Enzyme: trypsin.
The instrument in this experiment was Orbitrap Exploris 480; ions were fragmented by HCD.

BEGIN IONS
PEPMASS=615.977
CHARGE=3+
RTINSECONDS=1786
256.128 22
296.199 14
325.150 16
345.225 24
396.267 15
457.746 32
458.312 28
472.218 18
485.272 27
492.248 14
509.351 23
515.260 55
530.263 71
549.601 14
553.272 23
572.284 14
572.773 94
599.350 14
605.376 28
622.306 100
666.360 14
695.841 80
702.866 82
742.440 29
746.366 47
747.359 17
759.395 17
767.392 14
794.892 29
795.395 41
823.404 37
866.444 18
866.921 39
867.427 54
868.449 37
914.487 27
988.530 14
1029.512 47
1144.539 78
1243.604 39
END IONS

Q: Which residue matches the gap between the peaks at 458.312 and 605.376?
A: Gap 147.064: phenylalanine (F), residue mass 147.068.

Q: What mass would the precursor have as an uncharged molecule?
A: 1844.909 Da; that is (m/z − 1.00728) times 3.

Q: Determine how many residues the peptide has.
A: Number of residues: 17.

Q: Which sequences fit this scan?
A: LSGPTFVDN[Deamidated]GDHFLIGR
How sure: 99%
Other possibilities: n/a

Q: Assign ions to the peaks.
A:
256.13 internal GPT
345.23 y3
457.75 y8²⁺
458.31 y4
515.26 y9²⁺
530.26 y14³⁺
572.77 y10²⁺
605.38 y5
622.31 y11²⁺
695.84 y12²⁺
742.44 y6
746.37 y13²⁺
794.89 y14²⁺
795.40 y14²⁺ isotope
823.40 y15²⁺
866.92 y16²⁺
867.43 y16²⁺ isotope
914.49 y8
1029.51 y9
1144.54 y10
1243.60 y11